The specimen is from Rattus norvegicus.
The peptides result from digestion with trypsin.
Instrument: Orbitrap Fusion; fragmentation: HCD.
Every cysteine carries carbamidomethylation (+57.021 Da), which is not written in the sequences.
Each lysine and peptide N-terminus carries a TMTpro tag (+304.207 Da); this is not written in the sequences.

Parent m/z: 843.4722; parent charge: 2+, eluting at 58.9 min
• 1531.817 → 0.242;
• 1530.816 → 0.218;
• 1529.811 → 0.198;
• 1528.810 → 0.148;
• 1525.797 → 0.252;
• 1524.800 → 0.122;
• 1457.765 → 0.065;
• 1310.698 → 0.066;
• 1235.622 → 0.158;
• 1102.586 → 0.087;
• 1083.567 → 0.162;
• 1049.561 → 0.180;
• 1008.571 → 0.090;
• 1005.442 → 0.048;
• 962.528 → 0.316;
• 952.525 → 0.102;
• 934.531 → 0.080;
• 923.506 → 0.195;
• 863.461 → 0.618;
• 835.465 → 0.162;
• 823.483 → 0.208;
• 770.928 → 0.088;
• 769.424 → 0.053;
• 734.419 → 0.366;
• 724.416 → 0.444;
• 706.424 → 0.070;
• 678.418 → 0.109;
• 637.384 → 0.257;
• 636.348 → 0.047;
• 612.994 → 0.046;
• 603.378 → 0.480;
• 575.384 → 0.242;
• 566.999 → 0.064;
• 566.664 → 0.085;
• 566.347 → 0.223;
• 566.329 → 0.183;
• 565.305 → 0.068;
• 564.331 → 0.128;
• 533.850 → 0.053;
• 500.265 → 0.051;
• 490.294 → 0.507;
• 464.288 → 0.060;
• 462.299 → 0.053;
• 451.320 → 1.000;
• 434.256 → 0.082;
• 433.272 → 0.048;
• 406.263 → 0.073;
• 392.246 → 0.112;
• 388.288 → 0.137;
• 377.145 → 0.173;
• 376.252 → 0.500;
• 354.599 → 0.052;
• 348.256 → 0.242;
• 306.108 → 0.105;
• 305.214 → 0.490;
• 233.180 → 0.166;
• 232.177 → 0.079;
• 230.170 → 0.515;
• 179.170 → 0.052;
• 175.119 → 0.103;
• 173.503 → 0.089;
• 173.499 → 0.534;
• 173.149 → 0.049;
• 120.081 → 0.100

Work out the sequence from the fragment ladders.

Precursor neutral mass is 1684.930 Da (m/z 843.4722, charge state 2+).

y series, read from the C-terminus, starting from water plus a proton (19.018):
y1 451.320: +432.302 = K(+304.21)
y2 566.347: +115.027 = D
y3 637.384: +71.037 = A
y4 724.416: +87.032 = S
y5 823.483: +99.067 = V
y6 952.525: +129.042 = E
y7 1083.567: +131.042 = M
y9 1310.698: +227.131 = a gap (could be A + R, or L/I + N, or Q + V, in either order)
From the final y ion to the whole peptide (MH+): 375.24 = A with the terminal +304.21

b ions in order from the N-terminus, measured from a proton (1.007):
b1 376.252: +375.245 = A with the terminal +304.21
b2 490.294: +114.042 = N
b3 603.378: +113.084 = L/I
b4 734.419: +131.041 = M
b5 863.461: +129.042 = E
b6 962.528: +99.067 = V
b7 1049.561: +87.033 = S
b? 1235.622: +186.061 = a gap (could be W, or A + D, or E + G, in either order)
How far from the last b ion to MH+ minus water? 432.30 = K(+304.21)

The assignment is ANLMEVSADK, and calculation gives its mass as 1684.932 Da. The masses do not tell L from I, so that choice is not read from the ladders.

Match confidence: 99%
Explained peaks:
  305.214 whole tag
  348.256 a1
  376.252 b1
  451.320 y1
  462.299 a2
  490.294 b2
  566.347 y2
  575.384 a3
  603.378 b3
  637.384 y3
  706.424 a4
  724.416 y4
  734.419 b4
  823.483 y5
  835.465 a5
  863.461 b5
  934.531 a6
  952.525 y6
  962.528 b6
  1049.561 b7
  1083.567 y7
  1102.586 b8-H2O
  1235.622 b9
  1310.698 y9